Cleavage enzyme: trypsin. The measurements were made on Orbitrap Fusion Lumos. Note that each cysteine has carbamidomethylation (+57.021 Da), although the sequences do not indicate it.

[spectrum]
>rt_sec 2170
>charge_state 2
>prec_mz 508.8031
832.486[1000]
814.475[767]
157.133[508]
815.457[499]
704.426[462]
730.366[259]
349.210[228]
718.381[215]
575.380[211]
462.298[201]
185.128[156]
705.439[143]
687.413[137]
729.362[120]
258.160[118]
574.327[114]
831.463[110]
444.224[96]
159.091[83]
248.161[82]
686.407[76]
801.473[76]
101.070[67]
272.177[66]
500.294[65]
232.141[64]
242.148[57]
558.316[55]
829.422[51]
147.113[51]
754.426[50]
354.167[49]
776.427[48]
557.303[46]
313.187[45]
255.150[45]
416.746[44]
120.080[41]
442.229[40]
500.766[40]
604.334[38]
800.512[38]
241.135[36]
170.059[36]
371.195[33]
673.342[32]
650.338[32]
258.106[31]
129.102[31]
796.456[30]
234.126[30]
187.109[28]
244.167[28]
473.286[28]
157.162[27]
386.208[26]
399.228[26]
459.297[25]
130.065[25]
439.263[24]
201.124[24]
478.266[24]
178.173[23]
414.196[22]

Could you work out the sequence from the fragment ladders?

From precursor m/z 508.8031 and charge 2+, the neutral mass comes to 1015.592 Da.

y series, read from the C-terminus, beginning at water plus a proton (19.018):
y1 147.113: +128.095 = K
y2 248.161: +101.048 = T
y3 349.210: +101.049 = T
y4 462.298: +113.088 = L/I
y5 575.380: +113.082 = L/I
y6 704.426: +129.046 = E
y7 832.486: +128.060 = Q
Mass difference, last y ion to MH+: 184.11 = a gap that could be A + L/I

b ions, from the N-terminus, starting at a proton (1.007):
b2 185.128: +184.121 = a gap that could be A + L/I
b3 313.187: +128.059 = Q
b4 442.229: +129.042 = E

Partial sequence: [gap 184.121]QELLTTK. L stands for leucine or isoleucine, which have the same mass.

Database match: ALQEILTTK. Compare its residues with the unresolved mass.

184.121 Da is AL, whose residues add up to 184.121.
Peptide mass: 1015.591 Da (calculated).

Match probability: 99%
Identified fragments: y7 at 832.486 | y7-H2O at 814.475 | a2 at 157.133 | y7-NH3 at 815.457 | y6 at 704.426 | y3 at 349.210 | y5 at 575.380 | y4 at 462.298 | b2 at 185.128 | y2 at 248.161 | y6-H2O at 686.407 | imm Q at 101.070 | prec-NH3++ at 500.294 | y1 at 147.113 | b3 at 313.187 | y7++ at 416.746 | b4 at 442.229 | internal-LQE at 371.195 | y1-H2O at 129.102 | y8++ at 473.286